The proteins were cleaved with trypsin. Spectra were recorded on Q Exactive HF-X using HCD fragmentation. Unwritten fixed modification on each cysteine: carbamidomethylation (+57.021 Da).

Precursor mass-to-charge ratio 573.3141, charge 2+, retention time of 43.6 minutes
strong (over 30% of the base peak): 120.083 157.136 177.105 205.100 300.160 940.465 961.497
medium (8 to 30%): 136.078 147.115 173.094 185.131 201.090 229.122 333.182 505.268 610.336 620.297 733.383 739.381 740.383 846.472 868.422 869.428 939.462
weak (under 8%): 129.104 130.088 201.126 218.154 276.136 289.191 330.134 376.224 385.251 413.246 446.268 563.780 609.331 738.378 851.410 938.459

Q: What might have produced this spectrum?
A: AIDLIDESAAK (secure)

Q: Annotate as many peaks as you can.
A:
* 147.115 = y1
* 218.154 = y2
* 289.191 = y3
* 376.224 = y4
* 505.268 = y5
* 620.297 = y6
* 733.383 = y7
* 846.472 = y8
* 961.497 = y9
* 185.131 = b2
* 300.160 = b3
* 413.246 = b4
* 129.104 = y1-H2O
* 130.088 = y1-NH3
* 201.126 = y2-NH3
* 157.136 = a2
* 385.251 = a4
Apparently also in the isolation window: GFAEEYLGEK, charge 2, m/z 571.78; its peaks: b2 205.100, b3 276.136, y3 333.182, y4 446.268, y5 609.331, y6 738.378, y8 938.459